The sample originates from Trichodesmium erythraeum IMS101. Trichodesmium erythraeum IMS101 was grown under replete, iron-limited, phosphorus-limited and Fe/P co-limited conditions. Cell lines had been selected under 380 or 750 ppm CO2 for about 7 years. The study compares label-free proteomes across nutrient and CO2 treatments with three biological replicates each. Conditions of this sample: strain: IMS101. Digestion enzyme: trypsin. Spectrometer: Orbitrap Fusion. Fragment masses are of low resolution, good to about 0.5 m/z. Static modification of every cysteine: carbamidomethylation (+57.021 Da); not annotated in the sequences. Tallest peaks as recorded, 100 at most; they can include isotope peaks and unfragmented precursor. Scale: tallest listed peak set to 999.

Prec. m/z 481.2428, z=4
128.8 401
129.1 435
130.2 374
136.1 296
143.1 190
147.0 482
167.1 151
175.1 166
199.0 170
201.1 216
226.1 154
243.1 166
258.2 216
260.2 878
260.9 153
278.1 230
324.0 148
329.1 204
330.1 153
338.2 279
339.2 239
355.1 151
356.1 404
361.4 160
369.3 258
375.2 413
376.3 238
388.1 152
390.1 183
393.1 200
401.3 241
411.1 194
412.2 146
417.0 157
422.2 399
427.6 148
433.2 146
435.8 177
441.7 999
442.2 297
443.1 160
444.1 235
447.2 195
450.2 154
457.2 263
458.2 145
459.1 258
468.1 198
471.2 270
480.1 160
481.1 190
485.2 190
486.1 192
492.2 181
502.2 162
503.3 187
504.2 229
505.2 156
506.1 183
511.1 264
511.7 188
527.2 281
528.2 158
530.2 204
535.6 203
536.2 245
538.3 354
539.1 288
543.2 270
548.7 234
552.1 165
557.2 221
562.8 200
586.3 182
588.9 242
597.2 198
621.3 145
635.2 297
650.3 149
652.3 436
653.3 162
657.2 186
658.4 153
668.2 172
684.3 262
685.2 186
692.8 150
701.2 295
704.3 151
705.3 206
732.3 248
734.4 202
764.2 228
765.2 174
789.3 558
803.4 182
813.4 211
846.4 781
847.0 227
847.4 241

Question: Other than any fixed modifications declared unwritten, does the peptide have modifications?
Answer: None.

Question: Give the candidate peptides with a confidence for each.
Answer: KNLEQAKEEAENYDLK
Posterior probability: 99%

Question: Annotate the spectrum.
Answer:
* 147.0 = y1
* 260.2 = y2
* 375.2 = y3
* 538.3 = y4
* 652.3 = y5
* 356.1 = b3
* 485.2 = b4
* 684.3 = b6
* 471.2 = b8++
* 692.8 = b12++
* 129.1 = y1-H2O
* 226.1 = b2-NH3
* 338.2 = b3-H2O
* 468.1 = b4-NH3
* 136.1 = immonium Y
* 653.3 = y5 isotope

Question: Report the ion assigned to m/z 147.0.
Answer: m/z: 147.0 | Ion: y1 | Description: the last residue (K), charge 1+

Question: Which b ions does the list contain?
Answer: b3, b4, b6, b8 and b12.

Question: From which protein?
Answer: Mo-dependent nitrogenase-like (Tery_4114, Q10XA2), residues 119 to 134.

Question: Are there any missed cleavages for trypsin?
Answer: After K1 and K7; 2 in total.